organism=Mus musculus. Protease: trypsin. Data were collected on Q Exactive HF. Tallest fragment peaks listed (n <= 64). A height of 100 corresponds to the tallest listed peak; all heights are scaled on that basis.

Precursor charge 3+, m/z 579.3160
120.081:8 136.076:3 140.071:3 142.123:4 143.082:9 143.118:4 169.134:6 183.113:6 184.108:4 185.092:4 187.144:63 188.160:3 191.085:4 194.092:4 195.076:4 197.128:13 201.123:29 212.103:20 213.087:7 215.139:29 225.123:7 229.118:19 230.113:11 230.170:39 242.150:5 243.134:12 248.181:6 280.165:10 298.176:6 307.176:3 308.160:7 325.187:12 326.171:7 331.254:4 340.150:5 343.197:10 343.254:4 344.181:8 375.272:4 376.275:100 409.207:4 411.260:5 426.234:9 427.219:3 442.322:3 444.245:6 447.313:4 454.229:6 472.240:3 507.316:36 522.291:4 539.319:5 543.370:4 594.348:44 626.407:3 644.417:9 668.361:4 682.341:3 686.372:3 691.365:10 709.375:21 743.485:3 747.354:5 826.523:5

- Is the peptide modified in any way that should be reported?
  Yes, report a TMT 6/10/11-plex tag on K13.

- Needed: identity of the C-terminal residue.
  The residue is lysine (K).

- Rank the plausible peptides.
  TLQTLEIDLDSMK(+229.16), probability 0.99

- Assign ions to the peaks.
  187.144 [a(2)] | 197.128 [b(2)-H2O] | 201.123 [int ID-CO] | 212.103 [int QT-H2O] | 215.139 [b(2)] | 225.123 [int LE-H2O] | 229.118 [int ID] | 230.113 [int QT] | 230.170 [tag ion] | 242.150 [int LQ] | 243.134 [int LE] | 325.187 [b(3)-H2O] | 326.171 [b(3)-NH3] | 343.197 [b(3)] | 344.181 [int TLE] | 376.275 [y(1)] | 426.234 [b(4)-H2O] | 427.219 [b(4)-NH3] | 444.245 [b(4)] | 472.240 [int QTLE] | 507.316 [y(2)] | 539.319 [b(5)-H2O] | 594.348 [y(3)] | 668.361 [b(6)-H2O] | 686.372 [b(6)] | 691.365 [y(4)-H2O] | 709.375 [y(4)]

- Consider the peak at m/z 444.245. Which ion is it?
  m/z 444.245: b(4), the first 4 residues (TLQT), charge 1+.